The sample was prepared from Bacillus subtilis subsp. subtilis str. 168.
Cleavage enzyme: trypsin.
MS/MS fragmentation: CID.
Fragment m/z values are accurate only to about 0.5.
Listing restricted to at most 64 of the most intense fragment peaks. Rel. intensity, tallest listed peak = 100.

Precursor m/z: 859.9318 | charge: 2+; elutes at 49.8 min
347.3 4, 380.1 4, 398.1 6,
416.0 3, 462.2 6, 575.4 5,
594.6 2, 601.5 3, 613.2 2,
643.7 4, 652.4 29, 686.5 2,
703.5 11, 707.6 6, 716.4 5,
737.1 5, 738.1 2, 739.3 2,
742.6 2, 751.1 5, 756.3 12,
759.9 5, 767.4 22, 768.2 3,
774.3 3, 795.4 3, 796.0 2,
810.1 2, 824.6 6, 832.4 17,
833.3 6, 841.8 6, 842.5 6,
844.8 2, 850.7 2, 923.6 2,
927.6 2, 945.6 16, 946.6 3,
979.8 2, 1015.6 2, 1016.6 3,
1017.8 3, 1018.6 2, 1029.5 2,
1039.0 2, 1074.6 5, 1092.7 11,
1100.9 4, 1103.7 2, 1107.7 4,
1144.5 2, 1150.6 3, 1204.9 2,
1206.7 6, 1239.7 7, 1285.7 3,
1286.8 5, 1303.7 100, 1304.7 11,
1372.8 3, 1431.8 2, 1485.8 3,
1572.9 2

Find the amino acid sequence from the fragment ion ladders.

The neutral mass is 1717.849 Da for the 2+ precursor at m/z 859.9318.

y series, read from the C-terminus, starting from water plus a proton (19.018):
y ion 347.3: +328.3 = a gap that this step does not resolve
y ion 462.2: +114.9 = D
y ion 575.4: +113.2 = L/I
y ion 703.5: +128.1 = K/Q
y ion 832.4: +128.9 = E
y ion 945.6: +113.2 = L/I
y ion 1092.7: +147.1 = F
y ion 1206.7: +114.0 = N
y ion 1303.7: +97.0 = P
y ion 1431.8: +128.1 = K/Q
Taking the last y ion from MH+ leaves 287.1 = a mass that would fit M + R, or T + W

b series read N-terminus first; origin at a proton (1.007):
b ion 774.3: +773.3 = a gap that this step does not resolve
b ion 1016.6: +242.3 = a mass that would fit E + L/I, or K/Q + N
b ion 1144.5: +127.9 = K/Q
b ion 1372.8: +228.3 = a mass that would fit D + L/I, or E + V, or M + P, or N + N
b ion 1485.8: +113.0 = L/I
From the end of the b ladder to the whole peptide (MH+, less water): 215.0 = a mass that would fit K/Q + S, or N + T

Combined: [287.1 Da](K/Q)PNFLE(K/Q)LDL[215.0 Da]. These steps give only the mass of each gap. L stands for leucine or isoleucine, which have the same mass.

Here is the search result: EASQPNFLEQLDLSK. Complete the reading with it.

EAS weighs 287.112, for the gap of 287.1.
SK weighs 215.127, for the gap of 215.0.
Total: 1717.852 Da calculated, 1717.849 Da from the precursor.

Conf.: 0.99
Interpreted peaks: y3 (347.3), b4-H2O (398.1), y4 (462.2), y5 (575.4), y11^2+ (652.4), y6-NH3 (686.5), y6 (703.5), y12^2+ (716.4), b7-H2O (756.3), y13^2+ (759.9), b7 (774.3), y7 (832.4), y7 isotope (833.3), y8-H2O (927.6), y8 (945.6), y8 isotope (946.6), b9 (1016.6), y9-H2O (1074.6), y9 (1092.7), b10 (1144.5), y10 (1206.7), b11-H2O (1239.7), y11-H2O (1285.7), y11 (1303.7), y11 isotope (1304.7), b12 (1372.8), y12 (1431.8), b13 (1485.8)